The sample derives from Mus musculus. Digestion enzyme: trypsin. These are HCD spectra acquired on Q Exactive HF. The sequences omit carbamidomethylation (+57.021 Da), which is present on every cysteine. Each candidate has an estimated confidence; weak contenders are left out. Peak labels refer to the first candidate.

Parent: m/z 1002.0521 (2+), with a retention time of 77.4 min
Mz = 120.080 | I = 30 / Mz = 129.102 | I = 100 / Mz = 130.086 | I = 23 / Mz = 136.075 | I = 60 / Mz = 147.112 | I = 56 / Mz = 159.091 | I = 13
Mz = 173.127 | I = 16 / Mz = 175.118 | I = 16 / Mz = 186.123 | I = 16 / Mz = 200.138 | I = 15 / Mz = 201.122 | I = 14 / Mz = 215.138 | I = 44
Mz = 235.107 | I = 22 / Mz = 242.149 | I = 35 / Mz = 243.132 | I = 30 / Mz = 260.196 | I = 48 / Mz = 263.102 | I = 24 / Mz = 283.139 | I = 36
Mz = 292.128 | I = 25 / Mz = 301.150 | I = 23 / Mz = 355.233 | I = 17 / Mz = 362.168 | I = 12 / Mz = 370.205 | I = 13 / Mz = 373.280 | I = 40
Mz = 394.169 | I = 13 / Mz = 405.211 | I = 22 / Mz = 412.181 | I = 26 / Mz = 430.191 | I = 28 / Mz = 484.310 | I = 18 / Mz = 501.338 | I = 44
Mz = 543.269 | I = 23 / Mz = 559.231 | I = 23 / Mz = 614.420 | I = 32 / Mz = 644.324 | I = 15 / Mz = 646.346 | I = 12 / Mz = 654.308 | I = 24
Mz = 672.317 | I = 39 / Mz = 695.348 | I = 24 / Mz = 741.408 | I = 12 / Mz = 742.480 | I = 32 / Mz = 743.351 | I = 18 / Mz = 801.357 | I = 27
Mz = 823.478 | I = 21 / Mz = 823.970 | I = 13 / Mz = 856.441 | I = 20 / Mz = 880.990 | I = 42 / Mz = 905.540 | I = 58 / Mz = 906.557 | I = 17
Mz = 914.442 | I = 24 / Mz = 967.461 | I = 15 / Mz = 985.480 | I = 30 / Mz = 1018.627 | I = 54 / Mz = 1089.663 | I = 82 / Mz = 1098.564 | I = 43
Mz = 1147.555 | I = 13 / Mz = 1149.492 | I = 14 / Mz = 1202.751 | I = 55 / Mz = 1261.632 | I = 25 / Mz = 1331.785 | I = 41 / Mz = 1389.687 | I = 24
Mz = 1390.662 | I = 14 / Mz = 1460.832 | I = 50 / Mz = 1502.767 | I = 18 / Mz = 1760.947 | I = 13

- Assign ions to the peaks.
  y1 = 147.112 | y2 = 260.196 | y3 = 373.280 | y4 = 501.338 | y5 = 614.420 | y6 = 742.480 | y7 = 905.540 | y8 = 1018.627 | y9 = 1089.663 | y10 = 1202.751 | y11 = 1331.785 | y12 = 1460.832 | y14^2 = 823.478 | y15^2 = 880.990 | b2 = 243.132 | b5 = 543.269 | b6 = 672.317 | b7 = 801.357 | b8 = 914.442 | b9 = 985.480 | b10 = 1098.564 | b11 = 1261.632 | b12 = 1389.687 | b12^2 = 695.348 | b13 = 1502.767 | y1-H2O = 129.102 | y1-NH3 = 130.086 | y4-NH3 = 484.310 | b6-H2O = 654.308 | b9-H2O = 967.461 | a2 = 215.138 | a6 = 644.324 | internal GK = 186.123 | internal QI = 242.149 | internal YQ = 292.128 | internal N[Deamidated]GK = 301.150 | internal IQL = 355.233 | internal QIQ = 370.205 | internal LYQ = 405.211 | internal EN[Deamidated]GK = 430.191 | Y immonium = 136.075

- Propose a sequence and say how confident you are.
  LEN[Deamidated]GKEELALYQIQLLK - firm

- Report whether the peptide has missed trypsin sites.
  1 skipped, after K5.

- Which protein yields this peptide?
  Bifunctional coenzyme A synthase (Coasy, Q9DBL7), residues 302 to 318.

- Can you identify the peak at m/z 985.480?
  The annotation at m/z 985.480 is b9, which stands for the first 9 residues (LENGKEELA), charge 1+.

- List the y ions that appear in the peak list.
  y1, y2, y3, y4, y5, y6, y7, y8, y9, y10, y11, y12, y14 and y15.